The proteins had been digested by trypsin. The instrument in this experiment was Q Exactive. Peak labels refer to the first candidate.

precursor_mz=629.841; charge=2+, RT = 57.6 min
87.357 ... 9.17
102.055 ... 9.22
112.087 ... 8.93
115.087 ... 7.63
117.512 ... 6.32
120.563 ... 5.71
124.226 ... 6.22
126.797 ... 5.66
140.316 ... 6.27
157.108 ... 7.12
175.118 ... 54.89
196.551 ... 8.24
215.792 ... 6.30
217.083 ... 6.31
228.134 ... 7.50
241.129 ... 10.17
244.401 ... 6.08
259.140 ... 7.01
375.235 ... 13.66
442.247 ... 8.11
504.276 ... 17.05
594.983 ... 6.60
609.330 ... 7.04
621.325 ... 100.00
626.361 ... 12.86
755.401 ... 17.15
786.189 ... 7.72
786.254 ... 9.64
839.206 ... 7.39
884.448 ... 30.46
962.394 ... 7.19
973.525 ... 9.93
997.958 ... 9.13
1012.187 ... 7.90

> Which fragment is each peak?
y1 = 175.118; y3 = 375.235; y4 = 504.276; y8 = 973.525; b5 = 626.361; b6 = 755.401; b7 = 884.448; y1-H2O = 157.108; y2-NH3 = 259.140; b5-NH3 = 609.330; prec-NH3++ = 621.325; int NL = 228.134; E immonium = 102.055; R-NH3 immonium = 112.087

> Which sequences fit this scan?
RENLLEEVTR
Confidence in the match: high

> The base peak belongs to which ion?
The signal at m/z 621.325 corresponds to prec-NH3++, namely the whole peptide after loss of ammonia.